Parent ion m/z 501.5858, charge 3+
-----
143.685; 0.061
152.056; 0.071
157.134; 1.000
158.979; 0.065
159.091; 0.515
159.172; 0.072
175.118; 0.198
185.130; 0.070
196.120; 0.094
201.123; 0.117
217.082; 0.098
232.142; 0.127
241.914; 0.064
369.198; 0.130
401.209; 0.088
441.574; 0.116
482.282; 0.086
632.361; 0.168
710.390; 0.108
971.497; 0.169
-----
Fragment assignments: 175.118 [y1 +R] | 232.142 [y2 +G] | 369.198 [y3 +H] | 482.282 [y4 +I] | 710.390 [y6 +EV] | 971.497 [y8 +NF] | 185.130 [b2 +AL] | 401.209 [b4 +DT] | 157.134 [a2] | 217.082 [internal DT]
Best candidate: ALDTMNFEVIHGR, 0.99
Modified residues: none
Formula: C65H103N19O20S
Calculated monoisotopic mass: 1501.7347 Da
Mass error: +0.5 ppm
Intensity explained: 61%
Backbone bonds with an ion: 8 of 12
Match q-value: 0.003
Protein match: Polyadenylate-binding protein (pab-2, Q19579)
Protein positions: 114-126
Taxon: Caenorhabditis elegans
Observed mass: 1501.736 Da
Order not fixed by the main ion series: A1-L2, D3-T4, N6-F7, E8-V9

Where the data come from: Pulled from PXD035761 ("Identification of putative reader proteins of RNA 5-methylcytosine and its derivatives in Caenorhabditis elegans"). The analysed material came from Caenorhabditis elegans. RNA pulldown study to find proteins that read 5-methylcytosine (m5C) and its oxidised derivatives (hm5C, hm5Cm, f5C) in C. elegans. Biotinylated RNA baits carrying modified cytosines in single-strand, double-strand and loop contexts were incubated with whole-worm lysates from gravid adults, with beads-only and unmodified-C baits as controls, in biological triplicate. Sample details: material: whole worm lysate, RNA bait pulldown; time: gravid adult; medium: NGM plates with E. coli HB101. Proteins were digested with trypsin. Instrument = Q Exactive. Fragment m/z values are singly charged equivalents where a charge could be assigned, and as recorded otherwise.